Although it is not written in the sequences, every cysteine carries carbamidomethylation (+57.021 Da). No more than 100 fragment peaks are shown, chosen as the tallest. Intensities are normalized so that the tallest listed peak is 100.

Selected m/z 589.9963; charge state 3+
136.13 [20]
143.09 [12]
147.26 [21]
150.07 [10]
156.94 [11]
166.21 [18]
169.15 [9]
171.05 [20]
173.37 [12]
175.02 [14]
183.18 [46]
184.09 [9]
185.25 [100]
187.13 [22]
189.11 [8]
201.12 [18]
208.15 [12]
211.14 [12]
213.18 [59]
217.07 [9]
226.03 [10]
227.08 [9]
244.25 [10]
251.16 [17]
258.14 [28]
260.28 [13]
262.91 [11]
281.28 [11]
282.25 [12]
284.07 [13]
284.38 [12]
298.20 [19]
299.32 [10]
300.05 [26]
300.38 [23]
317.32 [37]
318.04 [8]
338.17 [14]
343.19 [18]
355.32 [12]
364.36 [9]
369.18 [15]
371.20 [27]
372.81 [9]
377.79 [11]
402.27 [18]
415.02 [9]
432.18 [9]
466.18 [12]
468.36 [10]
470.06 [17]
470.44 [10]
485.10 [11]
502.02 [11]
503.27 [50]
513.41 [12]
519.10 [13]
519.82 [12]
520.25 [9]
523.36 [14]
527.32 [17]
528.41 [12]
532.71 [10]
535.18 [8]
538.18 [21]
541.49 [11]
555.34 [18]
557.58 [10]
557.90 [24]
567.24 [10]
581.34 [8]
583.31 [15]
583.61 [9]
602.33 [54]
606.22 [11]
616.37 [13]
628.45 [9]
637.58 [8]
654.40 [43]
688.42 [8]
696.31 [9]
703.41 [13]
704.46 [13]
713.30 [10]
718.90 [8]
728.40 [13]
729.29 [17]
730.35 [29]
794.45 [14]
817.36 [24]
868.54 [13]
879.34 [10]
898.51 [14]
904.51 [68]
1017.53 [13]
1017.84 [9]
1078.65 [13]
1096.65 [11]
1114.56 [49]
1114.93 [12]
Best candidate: LVAADIAPLSSQVADGLK - 99%
Modifications: none | Elemental formula: C78H134N20O26 | Calculated mass: 1766.9778 Da | Precursor mass error: -6.1 ppm | Share of listed intensity explained: 37% | Bond coverage: 14 of 17 | Organism: Prymnesium parvum
Ions assigned: y1 (147.26), a2 (185.25), b2 (213.18), y2 (260.28), y3 (317.32), b4 (355.32), y4 (432.18), y5 (503.27), b11^2 (519.82), y11^2 (557.90), b6 (583.31), y6 (602.33), b7 (654.40), y7 (730.35), y8 (817.36), y9 (904.51), y10 (1017.53), y11 (1114.56)

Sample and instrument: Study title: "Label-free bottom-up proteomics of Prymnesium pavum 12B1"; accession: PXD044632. The sample material stems from Prymnesium parvum. Recorded for this sample: strain: 12B1; material: lyophilized cell pellet; extract: tryptic peptides (urea/SDS lysate). Proteins were subjected to digestion with trypsin. The mass spectrometer used was Orbitrap Fusion, with HCD as the fragmentation method. Fragment m/z values are accurate only to about 0.5.